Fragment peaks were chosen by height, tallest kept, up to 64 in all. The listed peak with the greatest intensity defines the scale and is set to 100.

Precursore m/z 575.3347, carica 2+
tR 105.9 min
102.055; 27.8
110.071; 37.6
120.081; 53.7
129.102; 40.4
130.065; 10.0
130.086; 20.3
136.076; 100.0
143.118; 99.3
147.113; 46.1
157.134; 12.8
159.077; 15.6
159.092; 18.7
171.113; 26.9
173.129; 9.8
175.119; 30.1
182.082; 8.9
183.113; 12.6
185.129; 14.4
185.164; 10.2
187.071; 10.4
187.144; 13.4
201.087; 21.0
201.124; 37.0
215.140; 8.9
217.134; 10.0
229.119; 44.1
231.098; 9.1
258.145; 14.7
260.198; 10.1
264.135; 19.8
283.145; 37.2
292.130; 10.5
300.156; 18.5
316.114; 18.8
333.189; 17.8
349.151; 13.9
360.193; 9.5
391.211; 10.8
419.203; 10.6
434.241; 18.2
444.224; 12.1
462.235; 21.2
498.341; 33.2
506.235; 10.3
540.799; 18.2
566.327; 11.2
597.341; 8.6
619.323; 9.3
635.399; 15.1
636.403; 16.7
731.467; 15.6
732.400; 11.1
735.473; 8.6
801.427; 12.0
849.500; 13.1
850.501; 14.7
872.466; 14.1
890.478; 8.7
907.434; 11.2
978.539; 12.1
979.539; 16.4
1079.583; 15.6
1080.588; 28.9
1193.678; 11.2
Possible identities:
  (pyro)-QLGHSLLSALK (confidence 0.50)
  (pyro)-QLGHSLISALK (confidence 0.50)
These differ only by I and L, which have the same mass.
Precursor neutral mass: 1148.655 Da
What each peak is, assuming the first:
102.055; 27.8 <unknown>
110.071; 37.6 <imm. H>
120.081; 53.7 <unknown>
129.102; 40.4 <y1-H2O>
130.065; 10.0 <unknown>
130.086; 20.3 <y1-NH3>
136.076; 100.0 <unknown>
143.118; 99.3 <unknown>
147.113; 46.1 <y1>
157.134; 12.8 <unknown>
159.077; 15.6 <unknown>
159.092; 18.7 <unknown>
171.113; 26.9 <unknown>
173.129; 9.8 <unknown>
175.119; 30.1 <unknown>
182.082; 8.9 <unknown>
183.113; 12.6 <unknown>
185.129; 14.4 <unknown>
185.164; 10.2 <unknown>
187.071; 10.4 <unknown>
187.144; 13.4 <unknown>
201.087; 21.0 <unknown>
201.124; 37.0 <unknown>
215.140; 8.9 <unknown>
217.134; 10.0 <unknown>
229.119; 44.1 <unknown>
231.098; 9.1 <unknown>
258.145; 14.7 <unknown>
260.198; 10.1 <y2>
264.135; 19.8 <b3-H2O>
283.145; 37.2 <unknown>
292.130; 10.5 <unknown>
300.156; 18.5 <unknown>
316.114; 18.8 <unknown>
333.189; 17.8 <unknown>
349.151; 13.9 <unknown>
360.193; 9.5 <unknown>
391.211; 10.8 <a4>
419.203; 10.6 <b4>
434.241; 18.2 <unknown>
444.224; 12.1 <unknown>
462.235; 21.2 <unknown>
498.341; 33.2 <unknown>
506.235; 10.3 <b5>
540.799; 18.2 <unknown>
566.327; 11.2 <p-H2O²⁺>
597.341; 8.6 <unknown>
619.323; 9.3 <b6>
635.399; 15.1 <unknown>
636.403; 16.7 <unknown>
731.467; 15.6 <y7>
732.400; 11.1 <b7>
735.473; 8.6 <unknown>
801.427; 12.0 <b8-H2O>
849.500; 13.1 <unknown>
850.501; 14.7 <y8-H2O>
872.466; 14.1 <b9-H2O>
890.478; 8.7 <b9>
907.434; 11.2 <unknown>
978.539; 12.1 <unknown>
979.539; 16.4 <unknown>
1079.583; 15.6 <unknown>
1080.588; 28.9 <unknown>
1193.678; 11.2 <unknown>
Probably mixed in: LDAEVLTEDIHPLVR (3+), giving y1 175.119, b2 229.119, b3 300.156, y7 849.500, y8 978.539, y9 1079.583

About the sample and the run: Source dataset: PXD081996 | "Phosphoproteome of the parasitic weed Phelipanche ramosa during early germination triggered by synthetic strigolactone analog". The sample: organism: Phelipanche ramosa; material: seeds. Cleaved with trypsin. The peptide ions were fragmented by HCD; the mass spectrometer was Orbitrap Exploris 240.